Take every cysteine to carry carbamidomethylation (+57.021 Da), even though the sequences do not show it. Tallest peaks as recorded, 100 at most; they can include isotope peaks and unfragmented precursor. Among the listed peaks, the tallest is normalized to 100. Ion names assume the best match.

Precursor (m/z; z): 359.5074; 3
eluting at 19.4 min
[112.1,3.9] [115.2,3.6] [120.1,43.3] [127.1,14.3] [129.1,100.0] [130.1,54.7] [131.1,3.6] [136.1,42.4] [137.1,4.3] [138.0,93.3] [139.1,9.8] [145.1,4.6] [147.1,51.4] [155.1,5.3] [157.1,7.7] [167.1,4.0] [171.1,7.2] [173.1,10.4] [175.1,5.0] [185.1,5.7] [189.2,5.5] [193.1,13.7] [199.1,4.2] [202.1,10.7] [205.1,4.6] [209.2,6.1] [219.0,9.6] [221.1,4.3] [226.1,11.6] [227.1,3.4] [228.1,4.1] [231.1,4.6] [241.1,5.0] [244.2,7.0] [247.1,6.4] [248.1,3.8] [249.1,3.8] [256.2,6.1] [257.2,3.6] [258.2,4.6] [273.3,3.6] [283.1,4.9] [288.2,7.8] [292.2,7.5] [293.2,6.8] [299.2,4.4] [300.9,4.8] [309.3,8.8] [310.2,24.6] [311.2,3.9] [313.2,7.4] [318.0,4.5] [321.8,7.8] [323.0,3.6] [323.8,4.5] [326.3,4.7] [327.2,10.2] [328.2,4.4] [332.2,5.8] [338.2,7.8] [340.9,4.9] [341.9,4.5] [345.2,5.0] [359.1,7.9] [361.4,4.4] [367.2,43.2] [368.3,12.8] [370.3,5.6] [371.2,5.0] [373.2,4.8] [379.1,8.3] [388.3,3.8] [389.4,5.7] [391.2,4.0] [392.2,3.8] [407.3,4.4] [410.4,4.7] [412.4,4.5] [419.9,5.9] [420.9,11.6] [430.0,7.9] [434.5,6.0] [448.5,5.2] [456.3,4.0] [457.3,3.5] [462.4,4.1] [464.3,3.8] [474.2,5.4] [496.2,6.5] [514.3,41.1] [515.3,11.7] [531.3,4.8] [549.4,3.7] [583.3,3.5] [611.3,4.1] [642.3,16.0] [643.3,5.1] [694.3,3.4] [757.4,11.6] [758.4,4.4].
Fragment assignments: 147.1 y_1, 310.2 y_2, 367.2 y_3, 514.3 y_4, 642.3 y_5, 757.4 y_6, 379.1 y_6 2+, 219.0 b_2, 129.1 y_1-H2O, 420.9 y_7-H2O 2+, 202.1 b_2-NH3, 120.1 imm. F, 136.1 imm. Y, 368.3 y_3 M+1, 515.3 y_4 M+1, 643.3 y_5 M+1, 758.4 y_6 M+1
What it could be:
- AM(+15.99)TDKFGYK (prob. 99%)
Modified residues: oxidation on M2
Calculated monoisotopic mass: 1075.5008 Da
Precursor error: -0.4 ppm
Intensity explained: 43%
Backbone bonds with an ion: 7 of 8
Precursor neutral mass: 1075.500 Da

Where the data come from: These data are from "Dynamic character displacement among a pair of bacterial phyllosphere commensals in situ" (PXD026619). The study's record names Rhizobium sp. Leaf68 and Sphingomonas sp. Leaf257. Digestion: trypsin. Spectra were acquired by HCD fragmentation; the instrument was Orbitrap Fusion. The fragment scans are low resolution (about ±0.5 m/z).